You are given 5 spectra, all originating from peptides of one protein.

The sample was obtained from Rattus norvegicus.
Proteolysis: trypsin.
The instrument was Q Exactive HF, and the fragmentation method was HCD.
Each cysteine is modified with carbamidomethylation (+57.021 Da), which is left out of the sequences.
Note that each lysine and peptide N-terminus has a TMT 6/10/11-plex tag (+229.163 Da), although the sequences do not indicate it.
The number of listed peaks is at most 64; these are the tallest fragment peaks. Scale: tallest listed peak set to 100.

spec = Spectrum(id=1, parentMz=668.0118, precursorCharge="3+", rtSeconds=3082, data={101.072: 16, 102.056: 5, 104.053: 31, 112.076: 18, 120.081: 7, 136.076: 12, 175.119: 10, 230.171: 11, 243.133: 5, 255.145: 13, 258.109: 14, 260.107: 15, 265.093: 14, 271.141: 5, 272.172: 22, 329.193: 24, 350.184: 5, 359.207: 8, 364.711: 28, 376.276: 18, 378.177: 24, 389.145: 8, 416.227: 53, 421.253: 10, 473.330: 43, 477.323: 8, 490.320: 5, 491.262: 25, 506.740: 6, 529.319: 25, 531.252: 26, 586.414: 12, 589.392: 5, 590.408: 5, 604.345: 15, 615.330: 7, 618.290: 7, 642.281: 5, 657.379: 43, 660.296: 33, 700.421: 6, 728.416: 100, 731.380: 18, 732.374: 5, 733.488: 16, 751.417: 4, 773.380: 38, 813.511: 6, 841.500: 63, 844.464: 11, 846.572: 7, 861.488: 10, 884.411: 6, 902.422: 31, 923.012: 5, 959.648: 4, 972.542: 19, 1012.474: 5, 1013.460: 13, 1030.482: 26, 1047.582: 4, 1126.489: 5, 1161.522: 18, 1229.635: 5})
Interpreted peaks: {"y1 +R": 175.119, "y2 +P": 272.172, "y5 +DGS": 531.252, "y6 +E": 660.296, "y7 +L": 773.380, "y8 +E": 902.422, "y9 +Q": 1030.482, "y10 +M": 1161.522, "b3 +EGI": 529.319, "b4 +Q": 657.379, "b5 +A": 728.416, "b6 +L": 841.500, "b7 +M": 972.542, "b9 +QE": 1229.635, "y2-NH3": 255.145, "y6-H2O": 642.281, "y8-H2O": 884.411, "y9-H2O": 1012.474, "y9-NH3": 1013.460, "y9-H2O++": 506.740, "a5": 700.421, "internal EL": 243.133, "internal QE": 258.109, "internal MQ": 260.107, "immonium Q": 101.072, "immonium E": 102.056, "immonium M": 104.053, "whole tag": 230.171}
Best match: EGIQALMQELEDGSPR (99%)

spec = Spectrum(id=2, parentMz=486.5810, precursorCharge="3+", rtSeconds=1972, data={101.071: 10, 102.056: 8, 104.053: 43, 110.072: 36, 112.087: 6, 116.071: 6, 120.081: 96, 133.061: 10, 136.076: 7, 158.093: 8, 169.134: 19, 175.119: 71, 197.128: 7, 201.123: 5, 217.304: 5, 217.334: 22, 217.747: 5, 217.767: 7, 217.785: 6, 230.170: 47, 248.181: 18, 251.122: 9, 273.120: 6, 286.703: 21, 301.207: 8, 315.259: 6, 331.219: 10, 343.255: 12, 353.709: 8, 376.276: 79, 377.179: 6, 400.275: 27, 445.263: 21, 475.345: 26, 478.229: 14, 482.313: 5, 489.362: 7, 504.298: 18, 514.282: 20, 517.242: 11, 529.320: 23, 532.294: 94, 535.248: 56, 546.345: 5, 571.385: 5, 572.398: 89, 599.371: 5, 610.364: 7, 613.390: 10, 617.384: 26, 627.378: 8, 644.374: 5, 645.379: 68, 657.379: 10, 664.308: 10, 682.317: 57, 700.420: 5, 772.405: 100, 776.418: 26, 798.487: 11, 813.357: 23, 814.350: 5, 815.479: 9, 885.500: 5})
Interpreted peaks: {"y1 +R": 175.119, "y3 +SD": 377.179, "y4 +T": 478.229, "y5 +G": 535.248, "y6 +F": 682.317, "y7 +M": 813.357, "b1 +T": 331.219, "b2 +N": 445.263, "b3 +S": 532.294, "b4 +L": 645.379, "b5 +M": 776.418, "y1-NH3": 158.093, "y2-NH3": 273.120, "y5-H2O": 517.242, "y6-H2O": 664.308, "b3-H2O": 514.282, "a3": 504.298, "a4": 617.384, "internal SL": 201.123, "immonium M": 104.053, "immonium R-NH3": 112.087, "immonium F": 120.081, "whole tag": 230.170}
Best match: TNSLMFGTSDR (99%)

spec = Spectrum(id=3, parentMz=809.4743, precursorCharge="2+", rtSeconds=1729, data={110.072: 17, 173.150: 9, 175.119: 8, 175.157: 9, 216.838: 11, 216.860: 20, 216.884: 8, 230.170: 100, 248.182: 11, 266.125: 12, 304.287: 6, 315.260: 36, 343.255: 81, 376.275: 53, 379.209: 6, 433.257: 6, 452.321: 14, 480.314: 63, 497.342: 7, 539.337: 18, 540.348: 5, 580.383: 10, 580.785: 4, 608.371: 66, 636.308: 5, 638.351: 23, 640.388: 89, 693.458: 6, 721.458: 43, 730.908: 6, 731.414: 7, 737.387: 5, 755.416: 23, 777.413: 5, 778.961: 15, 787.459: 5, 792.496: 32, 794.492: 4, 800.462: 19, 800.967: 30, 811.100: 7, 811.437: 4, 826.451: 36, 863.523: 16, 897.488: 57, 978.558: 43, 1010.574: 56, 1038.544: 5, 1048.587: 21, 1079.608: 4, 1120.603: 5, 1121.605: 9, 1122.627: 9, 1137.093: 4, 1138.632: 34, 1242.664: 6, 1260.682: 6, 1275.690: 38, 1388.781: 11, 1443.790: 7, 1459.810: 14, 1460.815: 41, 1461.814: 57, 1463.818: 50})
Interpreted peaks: {"y1 +K": 376.275, "y2 +Y": 539.337, "y3 +T": 640.388, "y4 +D": 755.416, "y5 +A": 826.451, "y6 +A": 897.488, "y7 +L": 1010.574, "y8 +Q": 1138.632, "y9 +H": 1275.690, "y9++": 638.351, "b1 +L": 343.255, "b2 +H": 480.314, "b3 +Q": 608.371, "b4 +L": 721.458, "b5 +A": 792.496, "b6 +A": 863.523, "b7 +D": 978.558, "b8 +T": 1079.608, "b9 +Y": 1242.664, "y8-NH3": 1121.605, "a1": 315.260, "a2": 452.321, "a3": 580.383, "a4": 693.458, "prec-H2O++": 800.462, "prec-NH3++": 800.967, "internal HQ": 266.125, "internal HQL": 379.209, "immonium H": 110.072, "whole tag": 230.170}
Best match: LHQLAADTYK (99%)

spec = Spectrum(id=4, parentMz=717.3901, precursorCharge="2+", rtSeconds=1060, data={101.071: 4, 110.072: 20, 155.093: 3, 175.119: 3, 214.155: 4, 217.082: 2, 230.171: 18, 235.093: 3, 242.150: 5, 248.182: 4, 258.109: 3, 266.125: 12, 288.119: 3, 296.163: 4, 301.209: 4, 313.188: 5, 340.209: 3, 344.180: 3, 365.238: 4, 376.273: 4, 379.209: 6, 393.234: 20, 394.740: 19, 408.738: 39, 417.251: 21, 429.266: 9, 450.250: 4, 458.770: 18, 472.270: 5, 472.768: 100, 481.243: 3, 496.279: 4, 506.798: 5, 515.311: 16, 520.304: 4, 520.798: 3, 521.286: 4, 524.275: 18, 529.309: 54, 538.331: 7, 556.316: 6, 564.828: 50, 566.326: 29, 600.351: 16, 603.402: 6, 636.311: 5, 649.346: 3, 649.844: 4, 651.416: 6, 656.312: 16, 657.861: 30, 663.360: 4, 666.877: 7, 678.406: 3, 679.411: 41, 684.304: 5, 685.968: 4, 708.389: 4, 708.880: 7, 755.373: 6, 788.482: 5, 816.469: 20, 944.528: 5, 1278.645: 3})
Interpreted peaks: {"y2 +DT": 235.093, "y7": 755.373, "b1 +A": 301.209, "b2 +Q": 429.266, "b3 +H": 566.326, "b4 +L": 679.411, "b5 +H": 816.469, "b5++": 408.738, "b6 +Q": 944.528, "b6++": 472.768, "b7++ +L": 529.309, "b8++ +A": 564.828, "b9++ +A": 600.351, "b10++ +D": 657.861, "y2-H2O": 217.082, "y3-H2O": 288.119, "b7-H2O++": 520.304, "b7-NH3++": 520.798, "b8-NH3++": 556.316, "b10-NH3++": 649.346, "a3": 538.331, "a4": 651.416, "prec-H2O++": 708.389, "prec-NH3++": 708.880, "internal QL-CO": 214.155, "internal QL": 242.150, "internal AAD": 258.109, "internal QH": 266.125, "internal QLA": 313.188, "internal QHL": 379.209, "internal HQLA": 450.250, "immonium Q": 101.071, "immonium H": 110.072, "whole tag": 230.171, "b10-NH3++ 13C": 649.844}
Best match: AQHLHQLAADT (99%)

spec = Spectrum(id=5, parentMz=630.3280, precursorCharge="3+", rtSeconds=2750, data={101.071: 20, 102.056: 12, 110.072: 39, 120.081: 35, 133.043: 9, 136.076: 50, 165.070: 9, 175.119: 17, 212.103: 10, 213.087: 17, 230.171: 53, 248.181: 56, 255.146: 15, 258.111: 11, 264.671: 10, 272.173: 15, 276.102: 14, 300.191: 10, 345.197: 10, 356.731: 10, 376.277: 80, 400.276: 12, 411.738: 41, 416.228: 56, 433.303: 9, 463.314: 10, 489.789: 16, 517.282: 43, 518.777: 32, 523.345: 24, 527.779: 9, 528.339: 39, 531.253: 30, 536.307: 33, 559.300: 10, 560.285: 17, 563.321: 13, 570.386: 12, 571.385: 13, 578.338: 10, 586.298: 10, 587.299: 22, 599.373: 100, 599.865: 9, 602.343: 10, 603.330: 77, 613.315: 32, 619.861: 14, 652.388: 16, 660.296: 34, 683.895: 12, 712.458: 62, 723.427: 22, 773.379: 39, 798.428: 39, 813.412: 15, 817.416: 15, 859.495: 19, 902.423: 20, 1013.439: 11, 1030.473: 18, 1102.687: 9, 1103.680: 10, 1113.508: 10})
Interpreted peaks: {"y1 +R": 175.119, "y2 +P": 272.173, "y4 +GS": 416.228, "y5 +D": 531.253, "y6 +E": 660.296, "y7 +L": 773.379, "y8 +E": 902.423, "y9 +Q": 1030.473, "b2 +GI": 400.276, "b3 +Q": 528.339, "b4 +A": 599.373, "b5 +L": 712.458, "b6 +M[Oxidation]": 859.495, "y2-NH3": 255.146, "immonium Q": 101.071, "immonium E": 102.056, "whole tag": 230.171}
Best match: GIQALM[Oxidation]QELEDGSPR (99%)

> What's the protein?
Somatotropin (Gh1, P01244).

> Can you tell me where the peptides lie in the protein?
AQHLHQLAADT (43-53), LHQLAADTYK (46-55), TNSLMFGTSDR (123-133), EGIQALMQELEDGSPR (143-158), GIQALMQELEDGSPR (144-158).

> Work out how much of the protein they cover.
40 out of 216 residues (19%).